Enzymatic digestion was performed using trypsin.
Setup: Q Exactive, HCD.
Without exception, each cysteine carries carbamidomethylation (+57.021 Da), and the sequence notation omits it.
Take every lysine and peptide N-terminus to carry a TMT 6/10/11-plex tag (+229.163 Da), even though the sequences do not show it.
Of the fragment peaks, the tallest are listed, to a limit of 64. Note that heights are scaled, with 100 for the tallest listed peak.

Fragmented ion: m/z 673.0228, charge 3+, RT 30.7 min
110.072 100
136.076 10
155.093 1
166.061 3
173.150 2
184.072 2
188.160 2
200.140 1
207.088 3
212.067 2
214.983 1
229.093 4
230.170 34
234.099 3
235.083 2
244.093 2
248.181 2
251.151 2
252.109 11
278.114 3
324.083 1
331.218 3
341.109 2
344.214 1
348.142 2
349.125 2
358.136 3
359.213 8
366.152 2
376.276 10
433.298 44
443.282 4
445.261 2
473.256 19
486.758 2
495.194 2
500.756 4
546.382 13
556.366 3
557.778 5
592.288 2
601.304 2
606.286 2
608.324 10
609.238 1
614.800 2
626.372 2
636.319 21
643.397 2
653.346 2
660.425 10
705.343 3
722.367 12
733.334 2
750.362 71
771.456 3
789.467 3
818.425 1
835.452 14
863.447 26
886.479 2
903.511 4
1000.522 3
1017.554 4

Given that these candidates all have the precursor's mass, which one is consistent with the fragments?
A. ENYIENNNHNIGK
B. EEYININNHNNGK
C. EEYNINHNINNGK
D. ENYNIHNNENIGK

D, sequence ENYNIHNNENIGK. Matched b and y ion counts: 7 for A, 3 for B, 3 for C and 15 for D.

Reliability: secure
Matched peaks: 376.276 is y1 +K, 433.298 is y2 +G, 546.382 is y3 +I, 660.425 is y4 +N, 789.467 is y5 +E, 903.511 is y6 +N, 1017.554 is y7 +N, 359.213 is b1 +E, 473.256 is b2 +N, 636.319 is b3 +Y, 750.362 is b4 +N, 863.447 is b5 +I, 500.756 is b6^2+ +H, 557.778 is b7^2+ +N, 614.800 is b8^2+ +N, 643.397 is y4-17, 771.456 is y5-18, 886.479 is y6-17, 733.334 is b4-17, 606.286 is b8-17^2+, 331.218 is a1, 445.261 is a2, 608.324 is a3, 722.367 is a4, 835.452 is a5, 229.093 is internal NN, 244.093 is internal NE, 251.151 is internal IH, 252.109 is internal HN, 278.114 is internal NY, 358.136 is internal NNE, 366.152 is internal HNN, 495.194 is internal HNNE, 110.072 is H immonium, 136.076 is Y immonium, 230.170 is whole tag